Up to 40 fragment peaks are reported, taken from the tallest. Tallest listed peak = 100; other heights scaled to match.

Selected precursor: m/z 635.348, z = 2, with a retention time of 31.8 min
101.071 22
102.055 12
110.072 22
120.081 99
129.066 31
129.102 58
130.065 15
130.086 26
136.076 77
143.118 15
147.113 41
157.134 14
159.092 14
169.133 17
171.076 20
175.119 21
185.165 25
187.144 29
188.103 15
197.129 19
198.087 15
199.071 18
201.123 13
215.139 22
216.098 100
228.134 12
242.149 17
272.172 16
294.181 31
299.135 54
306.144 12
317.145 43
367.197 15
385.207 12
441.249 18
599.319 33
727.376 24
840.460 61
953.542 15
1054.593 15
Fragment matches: 147.113 y1 +K | 294.181 y2 +F | 441.249 y3 +F | 599.319 y5 +SA | 727.376 y6 +Q | 840.460 y7 +L | 953.542 y8 +I | 1054.593 y9 +T | 216.098 b2 +TN | 317.145 b3 +T | 129.102 y1-H2O | 130.086 y1-NH3 | 198.087 b2-H2O | 199.071 b2-NH3 | 299.135 b3-H2O | 188.103 a2 | 187.144 internal TI-CO | 197.129 internal TI-H2O | 215.139 internal TI | 242.149 internal LQ | 306.144 internal SAF | 101.071 Imm-Q | 120.081 Imm-F
Top hit: TNTILQSAFFK
ID confidence: firm
Bonds covered: 8 of 10; Precursor neutral mass: 1268.681 Da; Stretches of unproven order: T1-N2, S7-A8

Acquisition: Cleavage enzyme: trypsin. Run on Q Exactive, fragmented with HCD.